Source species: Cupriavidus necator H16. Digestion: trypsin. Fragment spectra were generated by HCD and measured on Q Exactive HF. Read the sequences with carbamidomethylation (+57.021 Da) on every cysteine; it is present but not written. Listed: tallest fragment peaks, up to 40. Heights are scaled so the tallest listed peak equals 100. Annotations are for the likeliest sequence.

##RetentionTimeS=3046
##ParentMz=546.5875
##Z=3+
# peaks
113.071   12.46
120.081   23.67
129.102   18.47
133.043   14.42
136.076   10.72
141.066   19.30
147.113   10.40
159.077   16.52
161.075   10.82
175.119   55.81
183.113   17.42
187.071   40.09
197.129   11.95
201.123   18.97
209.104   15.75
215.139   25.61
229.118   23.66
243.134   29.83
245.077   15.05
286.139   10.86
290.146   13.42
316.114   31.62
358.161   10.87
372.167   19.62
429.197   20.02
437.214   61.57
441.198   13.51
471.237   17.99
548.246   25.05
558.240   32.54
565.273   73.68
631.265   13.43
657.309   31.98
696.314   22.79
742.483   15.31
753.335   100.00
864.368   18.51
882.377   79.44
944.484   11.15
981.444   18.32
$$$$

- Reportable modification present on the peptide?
  No modification to report.

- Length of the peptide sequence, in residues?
  Peptide length = 14 residues.

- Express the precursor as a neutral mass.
  A neutral mass of 1636.741 Da follows from (m/z − 1.00728) × 3.

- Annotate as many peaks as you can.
  - y1, 175.12
- y2, 290.15
- y3, 437.21
- y4, 565.27
- y5, 696.31
- y6, 753.34
- y7, 882.38
- y8, 981.44
- b2, 187.07
- b3, 316.11
- b4, 429.20
- b5, 558.24
- b6, 657.31
- y4-17, 548.25
- y7-18, 864.37
- a2, 159.08
- EV-28 internal, 201.12
- EL-28 internal, 215.14
- EV internal, 229.12
- EL internal, 243.13
- DE internal, 245.08
- VEG internal, 286.14
- DEL internal, 358.16
- imm. F, 120.08

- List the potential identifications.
  ADELEVVEGMQFDR (confidence 0.99)

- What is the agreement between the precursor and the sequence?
  The error is +0.2 ppm relative to the theoretical m/z of 546.5874.